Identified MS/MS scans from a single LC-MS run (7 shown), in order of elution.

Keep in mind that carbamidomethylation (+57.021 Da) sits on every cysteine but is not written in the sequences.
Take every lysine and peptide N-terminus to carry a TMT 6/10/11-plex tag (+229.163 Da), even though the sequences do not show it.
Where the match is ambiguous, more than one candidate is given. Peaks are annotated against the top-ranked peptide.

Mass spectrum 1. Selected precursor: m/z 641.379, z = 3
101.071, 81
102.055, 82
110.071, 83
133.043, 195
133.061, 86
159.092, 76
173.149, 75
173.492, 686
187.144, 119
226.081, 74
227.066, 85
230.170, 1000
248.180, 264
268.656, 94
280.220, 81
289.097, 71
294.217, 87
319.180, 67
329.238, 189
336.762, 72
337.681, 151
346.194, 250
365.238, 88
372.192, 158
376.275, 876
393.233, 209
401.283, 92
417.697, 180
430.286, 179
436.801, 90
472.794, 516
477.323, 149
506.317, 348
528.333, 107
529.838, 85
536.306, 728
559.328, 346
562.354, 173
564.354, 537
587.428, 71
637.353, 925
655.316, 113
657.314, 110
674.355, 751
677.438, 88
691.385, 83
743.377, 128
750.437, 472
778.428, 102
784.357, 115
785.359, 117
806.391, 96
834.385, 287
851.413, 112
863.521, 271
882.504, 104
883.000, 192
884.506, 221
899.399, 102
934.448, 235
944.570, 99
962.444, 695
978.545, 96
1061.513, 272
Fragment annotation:
376.28	y1
562.35	y2
778.43	y4
978.55	y6
587.43	b1
294.22	b1++
472.79	b4++
102.06	Imm-E
159.09	Imm-W
230.17	tag ion
Best match: KLEDLSSEWK
Match confidence: 0.90
Modifications: only the fixed ones
Elemental formula: C79[13C]12H147N16[15N]3O25
Bond coverage: 5 of 9
Another precursor seems to contribute: VTEDCQVLLTCK [z=3] - b2 430.29, y2 536.31, b3 559.33, y3 637.35, b4 674.36, y4 750.44, b5 834.39, y5 863.52, b6 962.44, b7 1061.51

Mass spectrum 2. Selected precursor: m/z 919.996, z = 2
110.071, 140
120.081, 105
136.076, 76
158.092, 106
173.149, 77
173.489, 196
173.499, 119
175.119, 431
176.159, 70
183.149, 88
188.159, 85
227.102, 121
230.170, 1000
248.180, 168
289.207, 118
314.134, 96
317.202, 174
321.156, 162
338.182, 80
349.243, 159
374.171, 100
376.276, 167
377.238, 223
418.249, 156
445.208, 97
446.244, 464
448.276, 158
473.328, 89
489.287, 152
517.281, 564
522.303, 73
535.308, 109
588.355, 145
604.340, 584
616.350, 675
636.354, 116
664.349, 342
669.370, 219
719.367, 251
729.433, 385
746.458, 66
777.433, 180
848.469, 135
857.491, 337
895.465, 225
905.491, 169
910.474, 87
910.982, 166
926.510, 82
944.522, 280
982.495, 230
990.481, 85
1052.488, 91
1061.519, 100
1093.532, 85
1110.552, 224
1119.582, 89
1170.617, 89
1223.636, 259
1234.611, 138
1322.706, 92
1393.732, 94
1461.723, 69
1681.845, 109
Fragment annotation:
175.12	y1
338.18	y2
522.30	y4
669.37	y5
895.47	y7
982.50	y8
1110.55	y9
1223.64	y10
1322.71	y11
1393.73	y12
317.20	b1
446.24	b2
517.28	b3
616.35	b4
729.43	b5
857.49	b6
944.52	b7
1170.62	b9
158.09	y1-NH3
321.16	y2-NH3
1093.53	y9-NH3
926.51	b7-H2O
289.21	a1
418.25	a2
489.29	a3
588.36	a4
910.98	precursor-H2O++
227.10	int. PE
314.13	int. SPE
374.17	int. PEF
445.21	int. PEFA
120.08	Imm-F
136.08	Imm-Y
230.17	tag ion
Best match: SEAVLQSPEFAIYR
Match confidence: 0.99
Modifications: only the fixed ones
Elemental formula: C81[13C]4H132N19[15N]O25
Bond coverage: 11 of 13
Another precursor seems to contribute: FASEIAGVDDLGTTGR [z=2] - b2 448.28, b3 535.31, y6 604.34, b4 664.35, y7 719.37, b5 777.43, b6 848.47, b7 905.49, y10 990.48, y11 1061.52, b9 1119.58, b10 1234.61, y15 1461.72

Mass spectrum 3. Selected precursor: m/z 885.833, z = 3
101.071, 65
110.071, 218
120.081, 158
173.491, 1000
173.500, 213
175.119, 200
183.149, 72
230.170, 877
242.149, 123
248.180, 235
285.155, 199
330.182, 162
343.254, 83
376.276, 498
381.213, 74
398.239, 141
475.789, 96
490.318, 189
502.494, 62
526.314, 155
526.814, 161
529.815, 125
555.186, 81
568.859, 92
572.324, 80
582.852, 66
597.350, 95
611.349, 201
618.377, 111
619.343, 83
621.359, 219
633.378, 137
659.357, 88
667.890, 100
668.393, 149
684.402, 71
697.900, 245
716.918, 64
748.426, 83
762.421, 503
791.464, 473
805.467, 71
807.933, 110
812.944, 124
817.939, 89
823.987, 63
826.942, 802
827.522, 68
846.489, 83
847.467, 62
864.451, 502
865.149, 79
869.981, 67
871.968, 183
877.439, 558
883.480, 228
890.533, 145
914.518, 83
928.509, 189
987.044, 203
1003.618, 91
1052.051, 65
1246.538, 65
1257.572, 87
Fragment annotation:
376.28	y1
490.32	y2
621.36	y3
791.46	y5
890.53	y6
1003.62	y7
475.79	b4++
526.31	b5++
582.85	b6++
633.38	b7++
697.90	b8++
762.42	b9++
826.94	b10++
883.48	b11++
817.94	b10-H2O++
120.08	Imm-F
230.17	tag ion
526.81	b5++ 13C
Best match: FKSETITEEELVGLMNK
Match confidence: 0.99
Modifications: only the fixed ones
Elemental formula: C110[13C]12H202N23[15N]3O36S
Bond coverage: 12 of 16

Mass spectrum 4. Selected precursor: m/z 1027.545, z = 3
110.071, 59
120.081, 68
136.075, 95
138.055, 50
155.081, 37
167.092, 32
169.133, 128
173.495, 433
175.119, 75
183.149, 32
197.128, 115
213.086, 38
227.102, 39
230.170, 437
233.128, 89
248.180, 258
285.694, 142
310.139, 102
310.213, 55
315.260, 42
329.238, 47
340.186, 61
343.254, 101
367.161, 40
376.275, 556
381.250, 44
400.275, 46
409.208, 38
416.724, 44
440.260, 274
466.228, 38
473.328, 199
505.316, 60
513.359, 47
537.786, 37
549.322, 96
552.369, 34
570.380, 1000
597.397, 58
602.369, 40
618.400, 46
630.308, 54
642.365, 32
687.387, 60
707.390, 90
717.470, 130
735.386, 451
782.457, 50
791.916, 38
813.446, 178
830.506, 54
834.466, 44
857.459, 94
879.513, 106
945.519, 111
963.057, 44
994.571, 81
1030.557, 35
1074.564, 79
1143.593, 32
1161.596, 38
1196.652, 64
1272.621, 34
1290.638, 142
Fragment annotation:
376.28	y1
473.33	y2
570.38	y3
285.69	y3++
782.46	y5
879.51	y6
440.26	y6++
1196.65	y9
549.32	b3
735.39	b5
945.52	b7
1074.56	b8
1161.60	b9
1290.64	b10
552.37	y3-H2O
1143.59	b9-H2O
1272.62	b10-H2O
707.39	a5
155.08	int. GP
169.13	int. PV-CO
197.13	int. PV
213.09	int. DP
227.10	int. EP
310.14	int. PPD
310.21	int. PVL
340.19	int. EPL
367.16	int. GPPD
381.25	int. PVLA
136.08	Imm-Y
230.17	tag ion
Best match: YGVGEPLESEPVLAVDPYGPPDPPK
Match confidence: 0.99
Modifications: only the fixed ones
Elemental formula: C137[13C]8H220N28[15N]2O43
Bond coverage: 12 of 24

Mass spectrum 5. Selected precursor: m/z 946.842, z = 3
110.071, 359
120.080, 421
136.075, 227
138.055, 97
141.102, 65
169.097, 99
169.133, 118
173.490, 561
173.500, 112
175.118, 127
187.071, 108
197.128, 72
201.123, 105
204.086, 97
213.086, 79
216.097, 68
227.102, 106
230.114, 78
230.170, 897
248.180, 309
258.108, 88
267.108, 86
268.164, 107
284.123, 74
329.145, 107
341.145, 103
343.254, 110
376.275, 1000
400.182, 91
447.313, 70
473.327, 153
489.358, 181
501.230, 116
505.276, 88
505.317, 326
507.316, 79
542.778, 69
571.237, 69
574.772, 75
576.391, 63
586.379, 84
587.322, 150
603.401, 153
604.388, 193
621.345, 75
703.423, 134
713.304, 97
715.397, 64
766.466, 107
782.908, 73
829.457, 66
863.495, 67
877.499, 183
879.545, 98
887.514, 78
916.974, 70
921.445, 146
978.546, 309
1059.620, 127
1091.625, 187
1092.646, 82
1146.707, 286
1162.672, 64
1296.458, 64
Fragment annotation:
376.28	y1
489.36	y2
603.40	y3
766.47	y4
879.55	y5
1146.71	y8
887.51	y13++
343.25	b1
587.32	b3
586.38	y3-NH3
268.16	int. PAV
110.07	Imm-H
120.08	Imm-F
136.08	Imm-Y
230.17	tag ion
Best match: IEDM(+15.99)AM(+15.99)LTFLHEPAVLYNLK
Match confidence: 0.90
Modifications: oxidation on M4 and oxidation on M6
Elemental formula: C124[13C]8H210N26[15N]2O36S2
Bond coverage: 9 of 19

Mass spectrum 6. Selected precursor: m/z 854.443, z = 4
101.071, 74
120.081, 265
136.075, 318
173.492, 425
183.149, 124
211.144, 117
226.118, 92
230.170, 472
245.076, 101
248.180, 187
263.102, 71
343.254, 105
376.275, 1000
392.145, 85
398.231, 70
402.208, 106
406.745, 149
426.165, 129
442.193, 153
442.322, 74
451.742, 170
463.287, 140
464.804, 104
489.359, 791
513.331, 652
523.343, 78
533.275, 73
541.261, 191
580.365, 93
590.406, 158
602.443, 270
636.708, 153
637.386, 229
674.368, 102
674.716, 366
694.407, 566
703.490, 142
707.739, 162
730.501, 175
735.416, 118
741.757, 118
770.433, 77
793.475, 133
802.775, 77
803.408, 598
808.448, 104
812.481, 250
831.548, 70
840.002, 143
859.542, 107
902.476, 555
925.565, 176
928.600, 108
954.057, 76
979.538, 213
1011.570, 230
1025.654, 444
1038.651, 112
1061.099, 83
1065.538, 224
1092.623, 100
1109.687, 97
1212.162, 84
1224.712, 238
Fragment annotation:
376.28	y1
523.34	y2
580.37	y3
637.39	y4
694.41	y5
793.48	y6
979.54	y8
1092.62	y9
674.37	b5
803.41	b6
902.48	b7
1065.54	b8
392.15	int. FDE
426.17	int. YFD
442.19	int. PTEN
541.26	int. PTENV
101.07	Imm-Q
120.08	Imm-F
136.08	Imm-Y
230.17	tag ion
Best match: ASNTAEVYFDEVQVPTENVLGEVGGGFK
Match confidence: 0.90
Modifications: only the fixed ones
Elemental formula: C147[13C]8H238N34[15N]2O50
Bond coverage: 12 of 27
Another precursor seems to contribute: LVNQQLLADPLVPPQLTIK [z=3] - b2 442.32, y2 489.36, y3 590.41, y4 703.49, b5 812.48, y5 831.55, b6 925.57, y6 928.60, y7 1025.65, b7 1038.65, b8 1109.69, b9 1224.71

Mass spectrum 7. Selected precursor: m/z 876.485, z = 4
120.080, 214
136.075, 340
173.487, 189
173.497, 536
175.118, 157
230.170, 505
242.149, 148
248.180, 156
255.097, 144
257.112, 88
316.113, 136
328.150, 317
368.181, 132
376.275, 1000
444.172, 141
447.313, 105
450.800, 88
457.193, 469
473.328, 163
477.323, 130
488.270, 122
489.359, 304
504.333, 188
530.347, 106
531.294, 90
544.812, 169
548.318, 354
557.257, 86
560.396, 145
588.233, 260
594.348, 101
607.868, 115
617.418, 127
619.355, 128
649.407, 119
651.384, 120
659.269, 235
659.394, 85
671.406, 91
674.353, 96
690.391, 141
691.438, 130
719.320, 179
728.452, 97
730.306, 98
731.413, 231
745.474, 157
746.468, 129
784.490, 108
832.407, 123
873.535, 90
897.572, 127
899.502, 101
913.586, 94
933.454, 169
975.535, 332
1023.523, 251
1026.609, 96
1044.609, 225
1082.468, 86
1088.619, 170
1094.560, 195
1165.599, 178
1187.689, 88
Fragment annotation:
376.28	y1
504.33	y2
617.42	y3
745.47	y4
873.54	y5
531.29	b3
731.41	b5
975.54	b7
1088.62	b8
1187.69	b9
728.45	y4-NH3
120.08	Imm-F
230.17	tag ion
Best match: TAELSPFIVFIAPTDQGAQTEALQQLQK
Match confidence: 0.90
Modifications: only the fixed ones
Elemental formula: C153[13C]8H258N36[15N]2O48
Bond coverage: 10 of 27
Another precursor seems to contribute: SDLEMQYETLQEELMALK [z=3] - y2 489.36, y3 560.40, b4 674.35, y4 691.44, b6 933.45

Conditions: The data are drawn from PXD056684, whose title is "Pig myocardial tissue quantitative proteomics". Species: Sus scrofa domesticus. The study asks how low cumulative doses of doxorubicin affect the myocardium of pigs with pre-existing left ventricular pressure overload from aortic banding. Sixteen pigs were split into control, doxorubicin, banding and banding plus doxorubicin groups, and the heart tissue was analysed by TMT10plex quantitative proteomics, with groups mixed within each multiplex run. Conditions of this sample: strain: Large White; material: myocardial tissue. Cleavage enzyme: trypsin. Mass spectrometer Orbitrap Fusion, fragmentation HCD.